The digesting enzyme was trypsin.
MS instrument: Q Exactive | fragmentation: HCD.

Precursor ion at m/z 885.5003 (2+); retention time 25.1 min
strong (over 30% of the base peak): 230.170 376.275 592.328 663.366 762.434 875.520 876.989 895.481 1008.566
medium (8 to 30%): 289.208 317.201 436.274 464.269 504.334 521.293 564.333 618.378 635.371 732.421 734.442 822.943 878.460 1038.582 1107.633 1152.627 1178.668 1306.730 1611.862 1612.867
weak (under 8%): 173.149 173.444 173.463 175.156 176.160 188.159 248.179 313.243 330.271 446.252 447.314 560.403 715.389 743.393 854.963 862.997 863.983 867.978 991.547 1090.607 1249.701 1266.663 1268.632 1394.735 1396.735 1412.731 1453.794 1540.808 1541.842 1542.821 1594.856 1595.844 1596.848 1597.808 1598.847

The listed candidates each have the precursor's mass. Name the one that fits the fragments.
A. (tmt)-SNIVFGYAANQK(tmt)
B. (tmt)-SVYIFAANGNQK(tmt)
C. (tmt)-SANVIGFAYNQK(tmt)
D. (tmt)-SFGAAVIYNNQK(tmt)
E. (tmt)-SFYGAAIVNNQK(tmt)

Answer: D, (tmt)-SFGAAVIYNNQK(tmt).

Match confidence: very high, 99%
Peak labels: 230.170: cleaved tag, 289.208: a1, 317.201: b1, 376.275: y1, 436.274: a2, 464.269: b2, 504.334: y2, 521.293: b3, 564.333: a4, 592.328: b4, 618.378: y3, 635.371: a5, 663.366: b5, 715.389: y4-17, 732.421: y4, 734.442: a6, 762.434: b6, 875.520: b7, 876.989: parent-17^2+, 878.460: y5-17, 895.481: y5, 991.547: y6-17, 1008.566: y6, 1038.582: b8, 1090.607: y7-17, 1107.633: y7, 1152.627: b9, 1178.668: y8, 1249.701: y9, 1266.663: b10, 1306.730: y10, 1394.735: b11, 1453.794: y11